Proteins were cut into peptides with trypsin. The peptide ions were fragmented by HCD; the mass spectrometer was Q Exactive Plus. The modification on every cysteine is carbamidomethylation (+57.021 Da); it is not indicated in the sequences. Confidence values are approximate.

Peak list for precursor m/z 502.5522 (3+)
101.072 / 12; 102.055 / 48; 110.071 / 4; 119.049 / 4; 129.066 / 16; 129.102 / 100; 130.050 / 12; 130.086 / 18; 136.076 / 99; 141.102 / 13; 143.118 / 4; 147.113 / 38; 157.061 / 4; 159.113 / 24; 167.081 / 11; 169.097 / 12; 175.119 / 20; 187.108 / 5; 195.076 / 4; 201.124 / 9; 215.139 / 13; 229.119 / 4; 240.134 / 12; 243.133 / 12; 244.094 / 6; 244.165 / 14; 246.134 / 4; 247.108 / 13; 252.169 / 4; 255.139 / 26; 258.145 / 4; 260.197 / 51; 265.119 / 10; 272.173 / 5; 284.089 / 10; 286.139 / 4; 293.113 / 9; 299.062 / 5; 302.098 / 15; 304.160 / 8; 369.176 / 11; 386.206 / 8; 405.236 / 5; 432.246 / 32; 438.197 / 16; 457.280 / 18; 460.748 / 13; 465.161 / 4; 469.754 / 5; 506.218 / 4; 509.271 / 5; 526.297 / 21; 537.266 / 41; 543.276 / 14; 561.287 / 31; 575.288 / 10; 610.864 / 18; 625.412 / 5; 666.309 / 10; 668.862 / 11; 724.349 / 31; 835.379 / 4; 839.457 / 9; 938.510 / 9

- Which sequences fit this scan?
  EEKS[+79.9663]VEYEGDLK (very high, 99%)

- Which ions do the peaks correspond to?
  102.055 a1, 129.102 y1-H2O, 130.086 y1-NH3, 136.076 immonium Y, 147.113 y1, 260.197 y2, 284.089 int. EGD-H2O, 286.139 int. GDL, 302.098 int. EGD, 369.176 b3-H2O, 432.246 y4, 465.161 int. YEGD, 543.276 y5-H2O, 561.287 y5, 575.288 y10-H3PO4++, 724.349 y6, 835.379 y7-H2O

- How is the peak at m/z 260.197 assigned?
  The peak at m/z 260.197 is the ion y2, which here means the last 2 residues (LK), charge 1+.

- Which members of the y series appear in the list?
  y1, y2, y4, y5 and y6.

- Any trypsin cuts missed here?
  1 skipped, after K3.